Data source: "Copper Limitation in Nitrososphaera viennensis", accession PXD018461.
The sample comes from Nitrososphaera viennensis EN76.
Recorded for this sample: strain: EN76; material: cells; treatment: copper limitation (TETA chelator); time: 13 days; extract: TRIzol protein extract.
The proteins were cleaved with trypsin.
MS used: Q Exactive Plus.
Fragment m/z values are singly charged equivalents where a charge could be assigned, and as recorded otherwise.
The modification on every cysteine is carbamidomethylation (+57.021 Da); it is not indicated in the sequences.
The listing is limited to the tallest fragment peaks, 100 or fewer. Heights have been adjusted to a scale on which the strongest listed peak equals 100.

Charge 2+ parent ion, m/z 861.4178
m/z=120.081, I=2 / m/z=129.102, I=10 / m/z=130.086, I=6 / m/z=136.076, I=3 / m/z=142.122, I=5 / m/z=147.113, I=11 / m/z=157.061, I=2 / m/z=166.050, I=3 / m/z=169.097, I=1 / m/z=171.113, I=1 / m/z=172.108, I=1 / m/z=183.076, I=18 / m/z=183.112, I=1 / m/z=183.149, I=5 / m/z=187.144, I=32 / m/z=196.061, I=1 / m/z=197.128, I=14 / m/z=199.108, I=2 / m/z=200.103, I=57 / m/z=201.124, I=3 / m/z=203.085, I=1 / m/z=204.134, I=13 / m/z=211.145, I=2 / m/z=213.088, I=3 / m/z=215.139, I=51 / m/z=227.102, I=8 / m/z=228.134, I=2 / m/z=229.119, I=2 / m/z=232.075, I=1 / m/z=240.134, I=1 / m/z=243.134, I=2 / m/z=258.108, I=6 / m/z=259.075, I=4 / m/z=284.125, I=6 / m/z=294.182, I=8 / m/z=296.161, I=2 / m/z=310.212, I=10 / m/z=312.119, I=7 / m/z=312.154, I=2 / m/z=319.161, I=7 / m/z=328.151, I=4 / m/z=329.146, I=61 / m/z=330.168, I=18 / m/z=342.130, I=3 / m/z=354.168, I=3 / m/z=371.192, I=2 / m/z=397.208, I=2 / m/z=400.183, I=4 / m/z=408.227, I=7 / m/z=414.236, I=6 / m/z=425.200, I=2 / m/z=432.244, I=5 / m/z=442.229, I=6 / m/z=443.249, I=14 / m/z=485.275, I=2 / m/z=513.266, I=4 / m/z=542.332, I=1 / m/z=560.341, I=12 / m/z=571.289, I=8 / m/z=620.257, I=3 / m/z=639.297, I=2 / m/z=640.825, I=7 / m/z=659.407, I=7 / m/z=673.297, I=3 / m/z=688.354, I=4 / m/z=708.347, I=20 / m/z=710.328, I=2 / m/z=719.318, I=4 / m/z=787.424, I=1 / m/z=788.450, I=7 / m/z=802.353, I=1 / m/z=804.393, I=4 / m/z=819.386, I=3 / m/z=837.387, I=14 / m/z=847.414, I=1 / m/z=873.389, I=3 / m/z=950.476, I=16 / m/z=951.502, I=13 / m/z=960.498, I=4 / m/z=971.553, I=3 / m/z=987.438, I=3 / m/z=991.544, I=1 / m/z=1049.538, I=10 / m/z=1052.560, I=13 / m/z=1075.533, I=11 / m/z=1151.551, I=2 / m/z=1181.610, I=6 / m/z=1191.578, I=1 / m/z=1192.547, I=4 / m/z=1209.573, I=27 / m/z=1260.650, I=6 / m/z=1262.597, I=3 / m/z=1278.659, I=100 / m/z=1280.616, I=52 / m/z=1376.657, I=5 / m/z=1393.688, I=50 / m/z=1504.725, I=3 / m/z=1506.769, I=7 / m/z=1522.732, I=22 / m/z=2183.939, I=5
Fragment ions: 120.081: immonium F; 129.102: y1-H2O; 130.086: y1-NH3; 136.076: immonium Y; 147.113: y1; 172.108: a2; 183.076: b2-NH3; 200.103: b2; 215.139: int. EI-CO; 232.075: int. AC; 243.134: int. EI; 258.108: int. QE; 294.182: y2; 312.119: b3-NH3; 329.146: b3; 371.192: int. QEI; 408.227: y3; 414.236: a4; 425.200: b4-NH3; 442.229: b4; 485.275: a5; 513.266: b5; 571.289: y4; 673.297: b6; 688.354: y11-H2O^2; 708.347: y5; 819.386: y6-H2O; 837.387: y6; 950.476: y7; 1049.538: y8; 1151.551: b10; 1192.547: y9-NH3; 1209.573: y9; 1262.597: y10-H2O; 1280.616: y10; 1376.657: y11-NH3; 1393.688: y11; 1504.725: y12-H2O; 1522.732: y12
What it could be:
1. AQEIACVLEHYNFK - 99%
Precursor error: -1.9 ppm
Share of listed intensity explained: 55%